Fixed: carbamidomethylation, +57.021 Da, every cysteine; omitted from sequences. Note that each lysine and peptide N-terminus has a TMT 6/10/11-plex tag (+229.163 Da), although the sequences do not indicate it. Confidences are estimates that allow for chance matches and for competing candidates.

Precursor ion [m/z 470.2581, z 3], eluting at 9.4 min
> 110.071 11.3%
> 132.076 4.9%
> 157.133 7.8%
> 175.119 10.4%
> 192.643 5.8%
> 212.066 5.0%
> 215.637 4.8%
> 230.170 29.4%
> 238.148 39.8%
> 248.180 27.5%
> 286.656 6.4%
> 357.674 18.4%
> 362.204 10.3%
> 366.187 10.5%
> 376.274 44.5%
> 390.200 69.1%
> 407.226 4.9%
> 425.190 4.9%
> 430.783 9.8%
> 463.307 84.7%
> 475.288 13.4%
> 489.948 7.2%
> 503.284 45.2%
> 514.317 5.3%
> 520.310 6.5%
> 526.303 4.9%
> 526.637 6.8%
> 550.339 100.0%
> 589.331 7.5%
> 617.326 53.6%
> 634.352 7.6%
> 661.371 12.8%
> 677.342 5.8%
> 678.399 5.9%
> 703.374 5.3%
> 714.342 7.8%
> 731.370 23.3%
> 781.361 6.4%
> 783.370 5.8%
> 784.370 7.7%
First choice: CINNQSSK
ID confidence: 0.99
Close rivals: -
Elemental formula: C52[13C]8H103N15[15N]2O19S | Theoretical neutral mass: 1407.7546 Da | Error: -1.5 ppm | Explained intensity: 68% | Backbone bonds with an ion: 7 of 7 | From protein: alpha-amylase (CTHT_0020660, G0S3D9) | Neutral mass: 1407.752 Da | Order taken from the database: none
Annotation: 550.339 [y3], 463.307 [y2], 390.200 [b1], 617.326 [b3], 503.284 [b2], 376.274 [y1], 230.170 [whole tag], 731.370 [b4], 475.288 [a2], 661.371 [y4-NH3], 362.204 [a1], 714.342 [b4-NH3], 589.331 [a3], 678.399 [y4], 703.374 [a4]

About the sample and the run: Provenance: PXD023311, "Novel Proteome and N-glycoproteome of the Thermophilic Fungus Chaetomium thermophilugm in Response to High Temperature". The sample comes from Thermochaetoides thermophila. Sample details: strain: CGMCC 3.17990; material: mycelium; medium: CCM medium; time: 3 days growth; temperature: 30, 50 and 55 °C mixed in one TMT set; fraction: 11. Digestion enzyme: trypsin. MS instrument: Q Exactive Plus | fragmentation: HCD.